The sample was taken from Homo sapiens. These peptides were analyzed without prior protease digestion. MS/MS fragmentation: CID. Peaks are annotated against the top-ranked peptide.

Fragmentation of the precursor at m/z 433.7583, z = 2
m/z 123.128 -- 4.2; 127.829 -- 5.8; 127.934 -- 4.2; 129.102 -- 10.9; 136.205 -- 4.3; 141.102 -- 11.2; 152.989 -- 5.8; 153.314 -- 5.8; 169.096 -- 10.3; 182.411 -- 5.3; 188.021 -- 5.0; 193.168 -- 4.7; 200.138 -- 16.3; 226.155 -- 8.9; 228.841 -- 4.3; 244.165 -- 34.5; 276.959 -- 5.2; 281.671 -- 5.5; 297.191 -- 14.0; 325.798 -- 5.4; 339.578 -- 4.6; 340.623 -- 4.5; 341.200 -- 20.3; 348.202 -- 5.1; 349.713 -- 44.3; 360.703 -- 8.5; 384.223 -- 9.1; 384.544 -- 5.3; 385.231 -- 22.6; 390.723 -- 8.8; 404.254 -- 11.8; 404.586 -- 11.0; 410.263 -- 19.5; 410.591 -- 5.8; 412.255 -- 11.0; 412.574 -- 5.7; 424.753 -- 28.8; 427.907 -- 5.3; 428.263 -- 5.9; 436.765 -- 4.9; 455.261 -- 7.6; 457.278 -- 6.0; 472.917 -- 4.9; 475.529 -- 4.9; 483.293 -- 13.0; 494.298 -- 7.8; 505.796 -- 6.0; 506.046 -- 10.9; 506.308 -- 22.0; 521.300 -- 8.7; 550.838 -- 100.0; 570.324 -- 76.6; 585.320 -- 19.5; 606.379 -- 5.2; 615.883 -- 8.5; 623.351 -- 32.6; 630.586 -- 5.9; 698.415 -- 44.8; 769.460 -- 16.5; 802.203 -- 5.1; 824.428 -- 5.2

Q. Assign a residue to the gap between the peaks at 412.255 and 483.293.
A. The gap equals 71.038 and corresponds to alanine (A), which has a residue mass of 71.037.

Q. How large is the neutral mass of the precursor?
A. 865.502 Da, which is the difference m/z − 1.00728 multiplied by 2.

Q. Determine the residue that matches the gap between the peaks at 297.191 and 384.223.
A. The observed gap, 87.032, agrees with the residue mass of serine (S), 87.032.

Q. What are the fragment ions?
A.
- y1-H2O, 129.102
- a2, 141.102
- b2, 169.096
- internal AK, 200.138
- y2-H2O, 226.155
- y2, 244.165
- b3, 297.191
- y7-NH3 2+, 341.200
- y7 2+, 349.713
- b8 2+, 360.703
- b4, 384.223
- y8 2+, 385.231
- y4, 412.255
- p-H2O 2+, 424.753
- b5, 455.261
- y5, 483.293
- y6, 570.324
- b7, 623.351
- y7, 698.415
- y8, 769.460

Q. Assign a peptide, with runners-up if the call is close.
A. PAKSAPAPK (very strong, 99%)

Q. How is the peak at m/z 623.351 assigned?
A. The ion b7 accounts for m/z 623.351: the first 7 residues (PAKSAPA), charge 1+.

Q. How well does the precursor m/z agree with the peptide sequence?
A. Theory gives m/z 433.7584; the error is then -0.1 ppm.